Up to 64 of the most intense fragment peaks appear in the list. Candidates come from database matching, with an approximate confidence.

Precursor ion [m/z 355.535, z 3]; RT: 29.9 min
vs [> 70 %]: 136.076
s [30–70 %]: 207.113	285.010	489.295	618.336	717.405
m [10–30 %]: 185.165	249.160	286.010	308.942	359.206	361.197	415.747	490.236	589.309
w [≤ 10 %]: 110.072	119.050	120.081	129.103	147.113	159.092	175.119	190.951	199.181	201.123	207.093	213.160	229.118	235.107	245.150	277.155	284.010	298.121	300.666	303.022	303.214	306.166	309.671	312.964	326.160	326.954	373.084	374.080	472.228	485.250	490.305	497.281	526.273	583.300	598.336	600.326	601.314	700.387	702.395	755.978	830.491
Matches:
1. AYIVEWRK [0.99]
PTMs: none
Matched intensity: 74%
Backbone bonds with an ion: 7 of 7
Order taken from the database: none
Labelled peaks: imm Y at 136.076 | y4 at 618.336 | y5 at 717.405 | a2 at 207.113 | y3 at 489.295 | int YI-CO at 249.160 | int IV-CO at 185.165 | y5 2+ at 359.206 | y6 2+ at 415.747 | int YI at 277.155 | int IV at 213.160 | b2 at 235.107 | int VE-CO at 201.123 | y4-H2O 2+ at 300.666 | y4-H2O at 600.326 | y4-NH3 at 601.314 | int VE at 229.118 | y7 2+ at 497.281 | int EWR at 472.228 | y1-H2O at 129.103 | y5-NH3 at 700.387 | imm W at 159.092 | y6 at 830.491 | y4 2+ at 309.671 | y1 at 147.113 | y3 2+ at 245.150 | y2 at 303.214

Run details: Derived from Homo sapiens. Cleaved with trypsin. Precursors were fragmented using HCD.